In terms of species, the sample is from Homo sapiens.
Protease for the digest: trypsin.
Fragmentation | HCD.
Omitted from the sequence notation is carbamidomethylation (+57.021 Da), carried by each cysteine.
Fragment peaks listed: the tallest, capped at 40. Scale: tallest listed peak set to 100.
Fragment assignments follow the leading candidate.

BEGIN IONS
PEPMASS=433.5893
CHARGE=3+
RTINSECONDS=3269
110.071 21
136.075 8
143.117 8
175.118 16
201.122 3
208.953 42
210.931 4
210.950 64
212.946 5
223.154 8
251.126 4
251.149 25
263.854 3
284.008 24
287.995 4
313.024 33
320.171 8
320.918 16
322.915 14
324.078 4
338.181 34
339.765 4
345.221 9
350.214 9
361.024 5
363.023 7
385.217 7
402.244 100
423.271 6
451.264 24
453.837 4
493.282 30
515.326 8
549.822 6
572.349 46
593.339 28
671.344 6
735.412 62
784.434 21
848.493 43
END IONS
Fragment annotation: imm H (110.07), imm Y (136.08), y1 (175.12), b2 (201.12), internal LH-CO (223.15), internal LH (251.15), internal SLH-H2O (320.17), internal SLH (338.18), y3 (345.22), y4-NH3 (385.22), y4 (402.24), a4 (423.27), b4 (451.26), y9++ (493.28), y5 (515.33), y10++ (549.82), y6 (572.35), y11++ (593.34), y7 (735.41), b7 (784.43), y8 (848.49)
Candidates, best first:
  LSLHLYGLGGLR, probability 99%
Molecular formula: C60H99N17O15; Precursor error: -3.5 ppm; Share of listed intensity explained: 66%; Measured neutral mass: 1297.746 Da